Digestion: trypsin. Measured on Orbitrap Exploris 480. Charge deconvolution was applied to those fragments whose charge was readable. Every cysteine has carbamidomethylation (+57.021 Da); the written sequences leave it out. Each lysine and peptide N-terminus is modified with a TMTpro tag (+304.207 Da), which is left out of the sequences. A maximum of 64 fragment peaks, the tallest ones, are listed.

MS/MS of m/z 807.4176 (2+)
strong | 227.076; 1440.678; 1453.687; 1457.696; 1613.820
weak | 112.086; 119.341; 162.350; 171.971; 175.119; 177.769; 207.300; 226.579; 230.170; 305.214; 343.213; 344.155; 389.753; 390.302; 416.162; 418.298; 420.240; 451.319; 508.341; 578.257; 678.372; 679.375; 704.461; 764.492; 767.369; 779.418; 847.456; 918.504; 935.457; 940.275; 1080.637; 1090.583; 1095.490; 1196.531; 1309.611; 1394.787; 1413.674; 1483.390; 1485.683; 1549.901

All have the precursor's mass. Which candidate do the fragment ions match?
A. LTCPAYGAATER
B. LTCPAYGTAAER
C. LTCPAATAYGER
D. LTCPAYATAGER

Answer: C
b and y ions that find a matching peak: 8 for A, 8 for B, 10 for C and 8 for D.

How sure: 0.99
Explained peaks:
112.09 → immonium R-NH3
175.12 → y(1)
305.21 → cleaved tag
344.16 → y(3)-NH3
390.30 → a(1)
418.30 → b(1)
578.26 → y(5)-NH3
679.38 → b(3)
767.37 → y(7)
847.46 → b(5)
918.50 → b(6)
935.46 → y(9)
1090.58 → b(8)
1095.49 → y(10)
1196.53 → y(11)
1613.82 → precursor